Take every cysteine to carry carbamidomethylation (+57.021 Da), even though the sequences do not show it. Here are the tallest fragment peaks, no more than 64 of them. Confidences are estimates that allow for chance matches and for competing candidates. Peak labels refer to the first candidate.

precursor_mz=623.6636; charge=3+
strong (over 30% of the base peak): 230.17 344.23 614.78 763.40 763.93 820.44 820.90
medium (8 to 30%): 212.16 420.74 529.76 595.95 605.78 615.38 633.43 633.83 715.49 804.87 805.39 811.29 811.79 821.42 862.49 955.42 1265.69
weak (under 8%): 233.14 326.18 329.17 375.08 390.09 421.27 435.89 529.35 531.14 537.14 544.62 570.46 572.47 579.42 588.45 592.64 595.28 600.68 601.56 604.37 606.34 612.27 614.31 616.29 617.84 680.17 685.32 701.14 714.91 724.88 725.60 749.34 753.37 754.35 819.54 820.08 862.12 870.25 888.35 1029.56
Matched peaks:
529.35: y5+
753.37: y7+
420.74: y8++
955.42: y9+
1265.69: y12+
633.83: y12++
714.91: y13++
763.40: y14++
820.44: y15++
230.17: b2+
344.23: b3+
604.37: b5+
1029.56: b9+
805.39: b15++
862.12: b16++
212.16: b2-H2O+
326.18: b3-H2O+
Candidates, best first:
1. TKNPYPNVDSHSGVLLK (99%)
Modified residues: none
Chemical formula: C83H133N23O26
Error: -5.5 ppm
Explained intensity: 45%
Bonds covered: 10 of 16
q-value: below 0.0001
Neutral mass: 1867.969 Da
Order taken from the database: T1-K2, P6-V8, H11-S12, G13-L15

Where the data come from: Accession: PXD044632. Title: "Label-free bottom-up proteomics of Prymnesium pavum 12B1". The biological material was derived from Prymnesium parvum. Experimental condition: strain: 12B1; material: lyophilized cell pellet; extract: tryptic peptides (urea/SDS lysate). Enzyme: trypsin. Mass spectrometer: Orbitrap Fusion. Fragmentation method: CID. Fragments were measured at unit resolution, so match them within 0.5 m/z.